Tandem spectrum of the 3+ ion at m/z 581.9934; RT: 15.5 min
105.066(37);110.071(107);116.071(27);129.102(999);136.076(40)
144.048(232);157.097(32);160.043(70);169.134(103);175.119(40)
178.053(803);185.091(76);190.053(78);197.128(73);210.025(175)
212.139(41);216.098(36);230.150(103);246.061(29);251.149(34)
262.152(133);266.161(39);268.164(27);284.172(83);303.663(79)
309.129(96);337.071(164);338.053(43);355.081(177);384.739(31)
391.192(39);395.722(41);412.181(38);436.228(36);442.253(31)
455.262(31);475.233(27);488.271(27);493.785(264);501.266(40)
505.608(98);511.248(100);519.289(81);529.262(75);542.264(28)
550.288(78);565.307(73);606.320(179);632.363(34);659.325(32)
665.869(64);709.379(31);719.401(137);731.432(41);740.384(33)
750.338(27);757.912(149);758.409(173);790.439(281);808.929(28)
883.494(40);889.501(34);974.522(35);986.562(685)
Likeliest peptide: KTPSTGSVPVALSKESR
P(correct): 0.99
Modified residues: none
Formula: C74H130N22O26
Calculated mass: 1742.9527 Da
Precursor mass error: +3.3 ppm
Intensity explained: 40%
Bond coverage: 13 of 16
Organism: Homo sapiens
Measured neutral mass: 1742.958 Da
Order not fixed by the main ion series: K1-T2, T5-S7
Assignments:
175.119 → y1
212.139 → b2-H2O
230.150 → b2
262.152 → y2
268.164 → internal-PVA
303.663 → y5++
391.192 → y3
395.722 → y7++
493.785 → y9++
505.608 → y15+++
519.289 → y4
529.262 → internal-PSTGSV
606.320 → y5
659.325 → b7
665.869 → y13++
709.379 → y14++
719.401 → y6
740.384 → b8-H2O
757.912 → y15++
758.409 → b8
790.439 → y7
889.501 → y8
986.562 → y9

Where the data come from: The sample is from Homo sapiens. Experimental condition: material: ejaculated spermatozoa. The digestion used trypsin. Method used for fragmentation: HCD.